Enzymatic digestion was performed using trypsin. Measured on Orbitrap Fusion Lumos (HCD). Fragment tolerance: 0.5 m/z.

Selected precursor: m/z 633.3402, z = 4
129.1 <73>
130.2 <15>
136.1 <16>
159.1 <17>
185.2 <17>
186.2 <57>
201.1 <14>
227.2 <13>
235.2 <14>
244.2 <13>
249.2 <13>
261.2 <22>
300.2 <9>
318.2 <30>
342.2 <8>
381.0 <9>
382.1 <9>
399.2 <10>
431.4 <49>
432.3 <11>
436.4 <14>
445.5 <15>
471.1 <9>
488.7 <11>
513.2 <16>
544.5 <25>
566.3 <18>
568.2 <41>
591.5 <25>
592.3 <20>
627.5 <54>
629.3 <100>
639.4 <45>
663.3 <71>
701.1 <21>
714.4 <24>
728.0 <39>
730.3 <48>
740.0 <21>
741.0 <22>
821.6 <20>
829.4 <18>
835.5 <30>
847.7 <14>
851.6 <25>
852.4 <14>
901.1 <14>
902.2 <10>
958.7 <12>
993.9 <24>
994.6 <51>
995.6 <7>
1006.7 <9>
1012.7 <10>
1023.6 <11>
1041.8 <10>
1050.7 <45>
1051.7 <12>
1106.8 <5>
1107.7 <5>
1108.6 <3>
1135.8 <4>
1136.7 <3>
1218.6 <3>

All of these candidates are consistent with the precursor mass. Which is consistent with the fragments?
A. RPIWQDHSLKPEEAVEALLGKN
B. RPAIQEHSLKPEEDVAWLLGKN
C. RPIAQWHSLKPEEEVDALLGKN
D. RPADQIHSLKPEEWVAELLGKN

Answer: C
b and y ion matches: 13 for A, 15 for B, 22 for C and 12 for D.

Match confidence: 0.99
Peak assignments: {"y2": 261.2, "y3": 318.2, "y4": 431.4, "y5": 544.5, "y7": 730.3, "y8": 829.4, "y15^2": 821.6, "b5": 566.3, "b7^2": 445.5, "b14^2": 851.6, "b14^3": 568.2, "b15^2": 901.1, "b16^3": 639.4, "b17^3": 663.3, "b18^2": 1050.7, "b20^2": 1135.8, "y2-NH3": 244.2, "y3-H2O": 300.2, "b18-H2O^2": 1041.8, "a1": 129.1, "y9 or b16^2": 958.7, "immonium W": 159.1, "y4 13C": 432.3}